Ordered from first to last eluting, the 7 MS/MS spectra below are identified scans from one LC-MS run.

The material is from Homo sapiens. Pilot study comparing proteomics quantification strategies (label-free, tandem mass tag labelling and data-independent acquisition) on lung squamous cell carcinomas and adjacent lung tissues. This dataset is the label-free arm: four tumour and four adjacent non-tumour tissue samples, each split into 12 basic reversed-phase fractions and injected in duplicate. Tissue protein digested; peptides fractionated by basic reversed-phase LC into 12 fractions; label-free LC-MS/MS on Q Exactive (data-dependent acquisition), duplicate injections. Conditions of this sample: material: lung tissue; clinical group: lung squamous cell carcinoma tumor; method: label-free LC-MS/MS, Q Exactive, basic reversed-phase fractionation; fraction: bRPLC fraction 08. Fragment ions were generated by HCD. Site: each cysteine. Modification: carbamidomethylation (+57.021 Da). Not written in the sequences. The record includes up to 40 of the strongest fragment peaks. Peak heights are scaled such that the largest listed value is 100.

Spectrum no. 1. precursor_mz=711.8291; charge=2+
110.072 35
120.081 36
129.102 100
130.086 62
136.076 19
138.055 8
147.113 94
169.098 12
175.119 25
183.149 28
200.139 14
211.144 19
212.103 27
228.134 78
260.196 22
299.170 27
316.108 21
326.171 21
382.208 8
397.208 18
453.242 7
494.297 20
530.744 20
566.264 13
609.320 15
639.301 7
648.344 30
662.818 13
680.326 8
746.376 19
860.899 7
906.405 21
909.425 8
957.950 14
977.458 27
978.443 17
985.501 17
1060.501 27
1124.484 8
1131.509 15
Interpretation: GGLAM(+15.99)ACHDSFLK [99%]
Chemical formula: C60H95N17O19S2
Theoretical neutral mass: 1421.6432 Da
Matched intensity: 60%
Peak assignments: y1 = 147.113; y2 = 260.196; y4 = 494.297; y5 = 609.320; y6 = 746.376; y7 = 906.405; y8 = 977.458; y9 = 1124.484; b3 = 228.134; b4 = 299.170; y1-H2O = 129.102; y1-NH3 = 130.086; b5-CH4SO = 382.208; b6-CH4SO = 453.242; a3 = 200.139; H immonium = 110.072; F immonium = 120.081

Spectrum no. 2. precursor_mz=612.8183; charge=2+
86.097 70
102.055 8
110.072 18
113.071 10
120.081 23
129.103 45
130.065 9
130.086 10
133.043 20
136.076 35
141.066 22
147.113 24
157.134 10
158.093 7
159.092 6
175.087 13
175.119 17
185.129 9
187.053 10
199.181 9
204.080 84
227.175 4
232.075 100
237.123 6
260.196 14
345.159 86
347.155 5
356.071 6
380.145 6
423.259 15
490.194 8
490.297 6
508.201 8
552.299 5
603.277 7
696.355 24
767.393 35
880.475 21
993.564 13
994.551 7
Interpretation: CALLAGSEYLK [99%]
Chemical formula: C54H89N13O17S
Theoretical neutral mass: 1223.6220 Da
Matched intensity: 77%
Peak assignments: y1 = 147.113; y2 = 260.196; y3 = 423.259; y4 = 552.299; y6 = 696.355; y7 = 767.393; y8 = 880.475; y9 = 993.564; b2 = 232.075; b3 = 345.159; y1-H2O = 129.103; y1-NH3 = 130.086; a1 = 133.043; a2 = 204.080; int. AL-CO = 157.134; int. AL = 185.129; int. LL-CO = 199.181; int. LL = 227.175; int. SEY = 380.145; L/I immonium = 86.097; E immonium = 102.055; Y immonium = 136.076

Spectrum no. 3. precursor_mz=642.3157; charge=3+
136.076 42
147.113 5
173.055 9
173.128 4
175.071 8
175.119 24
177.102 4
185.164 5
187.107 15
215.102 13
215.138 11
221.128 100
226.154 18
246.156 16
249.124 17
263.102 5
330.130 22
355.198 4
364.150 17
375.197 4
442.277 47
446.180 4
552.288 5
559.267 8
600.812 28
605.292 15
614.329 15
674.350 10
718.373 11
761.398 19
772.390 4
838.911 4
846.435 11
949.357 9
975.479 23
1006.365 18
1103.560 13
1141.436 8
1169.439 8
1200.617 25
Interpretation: TFDVDFPKEQLTEEAR [99%]
Chemical formula: C85H129N21O30
Theoretical neutral mass: 1923.9214 Da
Matched intensity: 66%
Peak assignments: y1 = 175.119; y2 = 246.156; y3 = 375.197; y5 = 605.292; y6 = 718.373; y7 = 846.435; y8 = 975.479; y9 = 1103.560; y9++ = 552.288; y10 = 1200.617; y10++ = 600.812; y11++ = 674.350; y14++ = 838.911; b2 = 249.124; b3 = 364.150; y13-H2O++ = 772.390; a2 = 221.128; int. DV-CO = 187.107; int. DV = 215.102; int. LT = 215.138; int. PK = 226.154; int. FD = 263.102; int. DVD = 330.130; int. PKE = 355.198

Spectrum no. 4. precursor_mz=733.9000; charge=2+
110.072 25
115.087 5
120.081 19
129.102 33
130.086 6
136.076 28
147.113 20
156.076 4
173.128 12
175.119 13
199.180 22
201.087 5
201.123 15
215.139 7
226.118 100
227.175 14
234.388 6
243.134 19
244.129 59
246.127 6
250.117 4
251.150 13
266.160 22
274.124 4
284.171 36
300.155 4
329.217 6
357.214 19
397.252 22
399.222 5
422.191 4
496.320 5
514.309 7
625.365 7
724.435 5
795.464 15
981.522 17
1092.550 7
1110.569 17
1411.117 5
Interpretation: (+43.01)-SLLEGEAVEVIHK [99%]
Chemical formula: C64H107N17O22
Theoretical neutral mass: 1465.7777 Da
Matched intensity: 79%
Peak assignments: y1 = 147.113; y2 = 284.171; y3 = 397.252; y4 = 496.320; y5 = 625.365; y6 = 724.435; y7 = 795.464; y9 = 981.522; y10 = 1110.569; b2 = 244.129; b3 = 357.214; y1-H2O = 129.102; y1-NH3 = 130.086; y2-H2O = 266.160; y10-H2O = 1092.550; b2-H2O = 226.118; a3 = 329.217; int. LL-CO = 199.180; int. EA = 201.087; int. LE-CO = 215.139; int. LL = 227.175; int. LE = 243.134; int. IH = 251.150; int. LEG = 300.155; int. AVEV = 399.222; H immonium = 110.072

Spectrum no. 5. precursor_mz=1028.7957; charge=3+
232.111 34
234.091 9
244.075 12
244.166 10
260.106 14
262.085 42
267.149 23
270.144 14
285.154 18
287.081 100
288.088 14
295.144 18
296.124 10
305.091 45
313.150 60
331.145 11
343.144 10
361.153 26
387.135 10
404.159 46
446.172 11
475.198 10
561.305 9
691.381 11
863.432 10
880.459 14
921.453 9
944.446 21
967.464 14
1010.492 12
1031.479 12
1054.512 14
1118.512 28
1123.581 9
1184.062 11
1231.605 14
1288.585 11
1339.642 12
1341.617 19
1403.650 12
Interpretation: (+43.01)-TCVADESAENCDKSLHTLFGDKLCTVA [90%]
Chemical formula: C126H202N36O48S3
Theoretical neutral mass: 3083.3634 Da
Matched intensity: 38%
Peak assignments: y6 = 691.381; y8 = 863.432; y9 = 1010.492; y10 = 1123.581; b2 = 305.091; b3 = 404.159; b4 = 475.198; b2-H2O = 287.081; int. CVA = 331.145; int. CTV-H2O = 343.144; int. CTV = 361.153; int. CVAD = 446.172

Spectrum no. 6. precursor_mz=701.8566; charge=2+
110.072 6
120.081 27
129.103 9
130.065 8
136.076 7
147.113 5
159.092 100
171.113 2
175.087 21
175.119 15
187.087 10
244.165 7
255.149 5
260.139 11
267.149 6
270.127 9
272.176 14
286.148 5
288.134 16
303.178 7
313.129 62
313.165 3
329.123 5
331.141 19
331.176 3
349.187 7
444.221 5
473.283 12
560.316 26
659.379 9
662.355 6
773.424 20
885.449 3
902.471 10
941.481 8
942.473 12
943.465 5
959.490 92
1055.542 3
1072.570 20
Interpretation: (+43.01)-TWIGENVSGLQR [99%]
Chemical formula: C60H95N19O20
Theoretical neutral mass: 1401.7001 Da
Matched intensity: 69%
Peak assignments: y1 = 175.119; y2 = 303.178; y4 = 473.283; y5 = 560.316; y6 = 659.379; y7 = 773.424; y8 = 902.471; y9 = 959.490; y10 = 1072.570; b2 = 331.141; b3 = 444.221; y2-NH3 = 286.148; y8-NH3 = 885.449; y9-H2O = 941.481; y9-NH3 = 942.473; y10-NH3 = 1055.542; b2-H2O = 313.129; int. IG = 171.113; W immonium = 159.092

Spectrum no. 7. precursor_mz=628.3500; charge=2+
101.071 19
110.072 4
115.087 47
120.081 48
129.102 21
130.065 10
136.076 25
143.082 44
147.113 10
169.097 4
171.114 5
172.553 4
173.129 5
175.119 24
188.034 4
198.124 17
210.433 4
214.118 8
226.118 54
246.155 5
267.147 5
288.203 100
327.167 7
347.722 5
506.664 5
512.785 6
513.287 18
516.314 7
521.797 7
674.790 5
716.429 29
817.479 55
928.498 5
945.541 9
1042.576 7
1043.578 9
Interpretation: (+43.01)-VAPQTSILDLR [90%]
Chemical formula: C54H94N16O18
Theoretical neutral mass: 1254.6932 Da
Matched intensity: 73%
Peak assignments: y1 = 175.119; y2 = 288.203; y4 = 516.314; y6 = 716.429; y7 = 817.479; y8 = 945.541; y9 = 1042.576; y9++ = 521.797; b1 = 143.082; b2 = 214.118; y8-NH3 = 928.498; y9-NH3++ = 513.287; a1 = 115.087; int. AP = 169.097; int. PQ-CO = 198.124; int. PQ = 226.118; int. PQT = 327.167; Q immonium = 101.071; y9 M+1 = 1043.578